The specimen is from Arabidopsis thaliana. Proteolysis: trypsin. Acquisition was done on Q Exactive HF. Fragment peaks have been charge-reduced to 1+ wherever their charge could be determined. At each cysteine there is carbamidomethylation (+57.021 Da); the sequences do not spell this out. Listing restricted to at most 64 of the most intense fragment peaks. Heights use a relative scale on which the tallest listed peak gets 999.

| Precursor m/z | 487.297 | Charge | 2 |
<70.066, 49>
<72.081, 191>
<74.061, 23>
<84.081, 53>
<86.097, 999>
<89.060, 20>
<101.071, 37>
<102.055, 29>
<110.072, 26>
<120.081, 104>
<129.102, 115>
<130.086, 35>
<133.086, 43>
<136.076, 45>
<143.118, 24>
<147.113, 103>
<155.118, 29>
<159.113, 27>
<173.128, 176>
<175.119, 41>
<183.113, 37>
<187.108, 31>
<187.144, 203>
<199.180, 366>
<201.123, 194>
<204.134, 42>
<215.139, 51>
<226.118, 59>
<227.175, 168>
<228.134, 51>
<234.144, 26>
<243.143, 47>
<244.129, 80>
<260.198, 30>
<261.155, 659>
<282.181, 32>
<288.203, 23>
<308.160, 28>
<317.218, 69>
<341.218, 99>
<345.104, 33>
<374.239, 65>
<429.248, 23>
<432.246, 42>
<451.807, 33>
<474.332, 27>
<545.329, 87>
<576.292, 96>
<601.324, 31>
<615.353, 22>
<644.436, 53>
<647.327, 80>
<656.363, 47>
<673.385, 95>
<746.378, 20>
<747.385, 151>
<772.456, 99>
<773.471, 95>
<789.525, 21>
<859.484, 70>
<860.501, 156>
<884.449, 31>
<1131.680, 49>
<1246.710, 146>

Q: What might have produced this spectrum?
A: {"LSEGLTLLK": "99%"}

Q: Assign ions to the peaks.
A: {"86.097": "Imm-L/I", "201.123": "b2+", "173.128": "a2+", "860.501": "y8+", "129.102": "y1-H2O+", "147.113": "y1+", "773.471": "y7+", "84.081": "Imm-K-NH3", "644.436": "y6+", "183.113": "b2-H2O+", "130.086": "y1-NH3+", "601.324": "b6+", "260.198": "y2+", "102.055": "Imm-E", "474.332": "y4+", "74.061": "Imm-T"}